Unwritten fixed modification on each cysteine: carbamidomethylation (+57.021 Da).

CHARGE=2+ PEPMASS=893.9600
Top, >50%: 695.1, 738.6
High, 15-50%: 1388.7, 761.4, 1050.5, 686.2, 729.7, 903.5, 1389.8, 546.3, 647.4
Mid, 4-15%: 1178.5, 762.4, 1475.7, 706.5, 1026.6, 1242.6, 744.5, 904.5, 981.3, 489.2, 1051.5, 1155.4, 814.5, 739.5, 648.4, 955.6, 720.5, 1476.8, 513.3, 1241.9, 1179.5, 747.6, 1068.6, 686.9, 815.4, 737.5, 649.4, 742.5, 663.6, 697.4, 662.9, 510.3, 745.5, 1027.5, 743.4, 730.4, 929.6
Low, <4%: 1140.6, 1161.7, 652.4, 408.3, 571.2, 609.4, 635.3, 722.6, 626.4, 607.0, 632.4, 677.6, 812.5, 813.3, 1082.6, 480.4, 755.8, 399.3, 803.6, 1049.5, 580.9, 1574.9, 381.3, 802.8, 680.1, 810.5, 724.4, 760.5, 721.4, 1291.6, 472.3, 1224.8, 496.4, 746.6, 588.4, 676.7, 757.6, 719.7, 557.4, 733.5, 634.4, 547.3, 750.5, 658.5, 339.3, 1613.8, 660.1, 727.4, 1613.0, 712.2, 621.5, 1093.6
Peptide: VIVSPLQM(+15.99)AANTGGQER (prob. 99%)
Mods: oxidation on M8 | Theoretical neutral mass: 1785.9043 Da | Share of listed intensity explained: 62% | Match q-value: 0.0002 | Organism: Bdellovibrio bacteriovorus | Precursor neutral mass: 1785.905 Da
Labelled peaks: 695.1 = y13^2+, 738.6 = y14^2+, 1388.7 = y13, 761.4 = y7, 1050.5 = y10, 903.5 = y9, 1389.8 = y13 isotope, 546.3 = y5, 647.4 = y6, 1178.5 = y11, 762.4 = y7 isotope, 1475.7 = y14, 1026.6 = b10, 904.5 = y9 isotope, 489.2 = y4, 1051.5 = y10 isotope, 814.5 = y8-18, 648.4 = y6 isotope, 955.6 = b9, 720.5 = b7-17, 1476.8 = y14 isotope, 1179.5 = y11 isotope, 737.5 = b7, 1027.5 = b10 isotope, 1140.6 = b11, 609.4 = b6, 399.3 = b4, 381.3 = b4-18, 721.4 = b7-17 isotope, 1291.6 = y12, 472.3 = y4-17, 496.4 = b5, 547.3 = y5 isotope, 1613.8 = b16 isotope, 1613.0 = b16

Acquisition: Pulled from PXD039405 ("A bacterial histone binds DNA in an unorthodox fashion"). Whole cell extracts or sucrose-gradient fractions digested with LysC/trypsin (iST PreOmics kit); nano-LC C18 with DMSO/formic acid gradients; data-dependent positive mode on Q Exactive (HCD) or LTQ Orbitrap Velos (CID); MaxQuant label-free quantification. The sample: organism: Bdellovibrio bacteriovorus; material: cells; extract: sucrose gradient top fraction (soluble cytosolic proteins); method: LTQ Orbitrap Velos, CID, 120 min stepped gradient. Protein cleavage by trypsin. Fragmented using CID. MS2 resolution: low (0.5 m/z tolerance).